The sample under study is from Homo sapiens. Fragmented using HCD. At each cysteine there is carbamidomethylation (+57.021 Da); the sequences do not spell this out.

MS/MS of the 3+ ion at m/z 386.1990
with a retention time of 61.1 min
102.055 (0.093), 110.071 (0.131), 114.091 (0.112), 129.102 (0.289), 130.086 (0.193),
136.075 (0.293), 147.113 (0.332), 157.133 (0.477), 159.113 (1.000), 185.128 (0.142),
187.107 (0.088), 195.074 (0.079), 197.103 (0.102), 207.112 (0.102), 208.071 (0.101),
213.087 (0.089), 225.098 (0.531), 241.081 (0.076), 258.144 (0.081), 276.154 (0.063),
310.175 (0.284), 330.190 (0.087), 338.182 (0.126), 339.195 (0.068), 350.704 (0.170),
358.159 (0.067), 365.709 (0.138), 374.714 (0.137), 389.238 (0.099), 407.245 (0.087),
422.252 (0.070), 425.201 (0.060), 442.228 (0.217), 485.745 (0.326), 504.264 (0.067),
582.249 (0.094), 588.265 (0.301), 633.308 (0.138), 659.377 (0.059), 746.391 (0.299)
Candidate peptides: {"SVSHIEDLEK": "99%"}
Modified residues: none
Formula: C49H81N13O19
Calculated monoisotopic mass: 1155.5772 Da
Precursor error: -1.7 ppm
Matched intensity: 58%
Backbone bonds with an ion: 8 of 9
Protein match: Pyridoxal-dependent decarboxylase domain-containing protein 1 (PDXDC1, Q6P996)
Organism: Homo sapiens
Observed mass: 1155.575 Da
Residues whose order the peaks leave open: S1-V2
Interpreted peaks:
mz,ion
102.055,E immonium
110.071,H immonium
129.102,y1-H2O
130.086,y1-NH3
147.113,y1
159.113,a2
187.107,b2
197.103,internal SH-CO
225.098,internal SH
258.144,y2-H2O
276.154,y2
338.182,internal SHI
358.159,internal IED
389.238,y3
442.228,y7^2+
485.745,y8^2+
504.264,y4
633.308,y5
746.391,y6